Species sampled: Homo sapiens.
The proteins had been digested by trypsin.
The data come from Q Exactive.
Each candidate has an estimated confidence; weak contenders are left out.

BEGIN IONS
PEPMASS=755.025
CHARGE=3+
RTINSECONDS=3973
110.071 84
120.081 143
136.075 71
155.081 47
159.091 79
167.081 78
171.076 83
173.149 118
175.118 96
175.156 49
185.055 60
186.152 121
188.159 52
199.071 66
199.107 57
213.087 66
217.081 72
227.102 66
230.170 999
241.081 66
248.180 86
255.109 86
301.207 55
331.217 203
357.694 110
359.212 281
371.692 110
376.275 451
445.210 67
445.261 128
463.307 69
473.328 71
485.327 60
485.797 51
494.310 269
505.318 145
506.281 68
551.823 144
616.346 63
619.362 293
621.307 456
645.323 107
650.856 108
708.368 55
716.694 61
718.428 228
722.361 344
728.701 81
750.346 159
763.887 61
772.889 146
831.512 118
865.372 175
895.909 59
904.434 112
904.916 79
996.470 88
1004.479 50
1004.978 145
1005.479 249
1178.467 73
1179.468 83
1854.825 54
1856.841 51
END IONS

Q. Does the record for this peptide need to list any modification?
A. Yes, it carries a TMT 6/10/11-plex tag on the N-terminus, phosphorylation on S6 and a TMT 6/10/11-plex tag on K14.

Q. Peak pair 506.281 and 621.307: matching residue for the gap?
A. Subtraction gives 115.026, which matches the residue mass of aspartate (D) (115.027).

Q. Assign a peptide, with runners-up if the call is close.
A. {"[TMT6plex]-EFDEDS[Phospho]EDRLVNEK[TMT6plex]": "firm, 99%"}

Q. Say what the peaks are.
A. 120.081 [imm F], 230.170 [whole tag], 331.217 [a1], 359.212 [b1], 376.275 [y1], 485.797 [y6-NH3 2+], 494.310 [y6 2+], 505.318 [y2], 506.281 [b2], 551.823 [y7 2+], 616.346 [y8 2+], 619.362 [y3], 621.307 [b3], 650.856 [y9-H3PO4 2+], 708.368 [y10-H3PO4 2+], 718.428 [y4], 722.361 [p-H3PO4 3+], 750.346 [b4], 772.889 [y11-H3PO4 2+], 831.512 [y5], 865.372 [b5], 1178.467 [b8-H3PO4], 1179.468 [b8-H3PO4 iso1]